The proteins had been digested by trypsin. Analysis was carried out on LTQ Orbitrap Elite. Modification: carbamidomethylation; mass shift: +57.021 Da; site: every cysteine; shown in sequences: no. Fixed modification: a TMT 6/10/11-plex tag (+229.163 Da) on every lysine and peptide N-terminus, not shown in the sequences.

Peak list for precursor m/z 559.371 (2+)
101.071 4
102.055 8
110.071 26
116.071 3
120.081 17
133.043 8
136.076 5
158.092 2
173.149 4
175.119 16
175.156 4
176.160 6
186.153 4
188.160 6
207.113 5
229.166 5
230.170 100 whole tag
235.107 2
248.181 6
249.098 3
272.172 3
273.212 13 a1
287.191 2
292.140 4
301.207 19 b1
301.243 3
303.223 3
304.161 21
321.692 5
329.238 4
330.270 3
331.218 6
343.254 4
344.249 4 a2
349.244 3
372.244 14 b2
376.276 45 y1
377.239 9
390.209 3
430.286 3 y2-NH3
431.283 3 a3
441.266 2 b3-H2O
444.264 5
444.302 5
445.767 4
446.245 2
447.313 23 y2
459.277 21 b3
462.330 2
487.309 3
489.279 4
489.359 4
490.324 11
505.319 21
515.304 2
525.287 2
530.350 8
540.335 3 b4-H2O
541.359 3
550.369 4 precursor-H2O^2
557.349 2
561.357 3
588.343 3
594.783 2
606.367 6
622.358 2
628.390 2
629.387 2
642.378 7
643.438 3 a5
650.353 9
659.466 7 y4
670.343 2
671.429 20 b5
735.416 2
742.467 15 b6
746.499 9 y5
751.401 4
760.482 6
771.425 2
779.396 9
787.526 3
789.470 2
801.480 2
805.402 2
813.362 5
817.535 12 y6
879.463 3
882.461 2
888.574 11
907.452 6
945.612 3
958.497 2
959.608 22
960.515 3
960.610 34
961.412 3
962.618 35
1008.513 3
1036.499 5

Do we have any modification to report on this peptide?
No, nothing to report.

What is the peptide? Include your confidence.
AASVIAK (85%); alternatively something else (15%)

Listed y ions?
y1, y2, y4, y5 and y6.

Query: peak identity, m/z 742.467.
That peak, m/z 742.467, is b6: the first 6 residues (AASVIA), charge 1+.